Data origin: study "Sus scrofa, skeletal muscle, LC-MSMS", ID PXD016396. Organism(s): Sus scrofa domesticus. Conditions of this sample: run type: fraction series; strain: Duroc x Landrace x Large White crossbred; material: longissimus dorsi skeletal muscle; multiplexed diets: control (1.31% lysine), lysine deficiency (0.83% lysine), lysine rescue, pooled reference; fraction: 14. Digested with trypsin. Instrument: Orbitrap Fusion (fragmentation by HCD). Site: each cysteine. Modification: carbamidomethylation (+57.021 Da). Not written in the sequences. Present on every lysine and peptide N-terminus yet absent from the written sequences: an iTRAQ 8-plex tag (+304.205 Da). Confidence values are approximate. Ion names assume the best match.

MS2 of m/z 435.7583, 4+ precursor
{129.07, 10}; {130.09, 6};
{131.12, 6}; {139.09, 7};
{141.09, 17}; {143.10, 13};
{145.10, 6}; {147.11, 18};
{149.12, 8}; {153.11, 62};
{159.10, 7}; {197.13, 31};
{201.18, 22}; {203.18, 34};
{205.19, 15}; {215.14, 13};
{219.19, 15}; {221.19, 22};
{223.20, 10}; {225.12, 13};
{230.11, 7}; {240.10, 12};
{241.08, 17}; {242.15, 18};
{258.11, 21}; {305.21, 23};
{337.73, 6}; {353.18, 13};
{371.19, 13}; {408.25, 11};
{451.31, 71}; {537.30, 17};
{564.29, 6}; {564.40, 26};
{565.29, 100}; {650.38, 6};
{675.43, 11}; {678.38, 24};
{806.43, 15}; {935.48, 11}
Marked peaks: 451.31 = y1 +K; 564.40 = y2 +L; 565.29 = b2 +ME; 678.38 = b3 +I; 806.43 = b4 +Q; 935.48 = b5 +E; 675.43 = y3-17; 408.25 = a1; 537.30 = a2; 650.38 = a3; 353.18 = internal EIQ-18; 371.19 = internal EIQ
Ranking:
1. MEIQEIQLK | 60%
2. MELQEIQLK | 40%